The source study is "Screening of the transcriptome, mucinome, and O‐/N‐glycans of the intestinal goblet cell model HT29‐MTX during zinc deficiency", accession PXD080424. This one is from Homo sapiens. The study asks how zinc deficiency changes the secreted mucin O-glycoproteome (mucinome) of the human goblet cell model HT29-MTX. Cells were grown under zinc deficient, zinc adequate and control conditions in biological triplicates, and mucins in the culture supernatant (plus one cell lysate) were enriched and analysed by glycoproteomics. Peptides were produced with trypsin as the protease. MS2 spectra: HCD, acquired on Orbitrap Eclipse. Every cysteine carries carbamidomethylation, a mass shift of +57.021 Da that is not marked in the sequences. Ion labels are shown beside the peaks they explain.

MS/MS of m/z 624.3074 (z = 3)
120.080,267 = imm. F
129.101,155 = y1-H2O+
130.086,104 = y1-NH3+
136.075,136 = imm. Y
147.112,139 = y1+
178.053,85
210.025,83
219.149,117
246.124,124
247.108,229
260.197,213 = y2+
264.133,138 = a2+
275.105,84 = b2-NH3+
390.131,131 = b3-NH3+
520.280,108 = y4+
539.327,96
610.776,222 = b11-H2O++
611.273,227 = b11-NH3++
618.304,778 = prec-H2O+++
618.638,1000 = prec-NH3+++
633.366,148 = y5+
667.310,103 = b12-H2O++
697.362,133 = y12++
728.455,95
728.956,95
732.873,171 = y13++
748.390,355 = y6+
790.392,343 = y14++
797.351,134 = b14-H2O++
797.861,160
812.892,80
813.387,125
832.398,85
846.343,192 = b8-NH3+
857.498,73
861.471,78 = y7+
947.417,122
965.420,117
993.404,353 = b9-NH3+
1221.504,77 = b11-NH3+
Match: QYDAGRDGFIDLMELK (0.99)
Elemental formula: C82H127N21O27S | Calculated mass: 1869.8931 Da | Mass error: +3.9 ppm | Share of listed intensity explained: 77% | Cleavages seen: 9 of 15 | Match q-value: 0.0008